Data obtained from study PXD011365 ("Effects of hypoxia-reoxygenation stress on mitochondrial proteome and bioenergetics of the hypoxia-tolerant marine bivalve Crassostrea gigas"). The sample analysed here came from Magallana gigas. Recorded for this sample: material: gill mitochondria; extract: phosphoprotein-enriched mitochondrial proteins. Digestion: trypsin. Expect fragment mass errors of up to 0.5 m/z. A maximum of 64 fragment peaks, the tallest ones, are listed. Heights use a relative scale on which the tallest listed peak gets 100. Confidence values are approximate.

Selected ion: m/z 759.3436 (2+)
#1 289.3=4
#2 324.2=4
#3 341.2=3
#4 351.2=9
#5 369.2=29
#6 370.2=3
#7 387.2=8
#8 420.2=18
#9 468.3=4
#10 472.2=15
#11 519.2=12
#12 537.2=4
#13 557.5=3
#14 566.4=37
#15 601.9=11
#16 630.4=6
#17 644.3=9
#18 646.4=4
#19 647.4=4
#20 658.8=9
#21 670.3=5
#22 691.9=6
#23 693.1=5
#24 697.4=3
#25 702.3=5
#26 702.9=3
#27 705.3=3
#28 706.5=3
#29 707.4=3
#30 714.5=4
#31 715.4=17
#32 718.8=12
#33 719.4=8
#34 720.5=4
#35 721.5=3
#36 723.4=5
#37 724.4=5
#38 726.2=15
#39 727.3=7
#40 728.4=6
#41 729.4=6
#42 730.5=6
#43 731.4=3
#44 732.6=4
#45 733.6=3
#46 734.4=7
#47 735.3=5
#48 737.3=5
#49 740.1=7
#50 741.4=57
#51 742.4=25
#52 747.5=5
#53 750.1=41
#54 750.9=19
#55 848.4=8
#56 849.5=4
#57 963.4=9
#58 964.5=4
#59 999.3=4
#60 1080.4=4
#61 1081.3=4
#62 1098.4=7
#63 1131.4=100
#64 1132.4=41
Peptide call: GGSGGAPADNSQVMNR
Assignment confidence: 0.99
Molecular formula: C58H96N22O24S; Precursor error: +2.5 ppm; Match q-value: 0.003; Measured neutral mass: 1516.673 Da; Specificity: one end was not made by the enzyme; Residues the ladder does not order: G1-S3, P7-A8, S11-Q12, N15-R16
Matched peaks: y10 1131.4, y10+i 1132.4, precursor-18^2 750.1, y10^2 566.4, b6-18 369.2, y3 420.2, y4 519.2, y11^2 601.9, y13^2 658.8, y8 963.4, y7 848.4, b6 387.2, y6 734.4, b13 1098.4, b9 670.3, b13-18 1080.4, y7+i 849.5, y8+i 964.5, b8-18 537.2, y2 289.3, b12 999.3, b6-18+i 370.2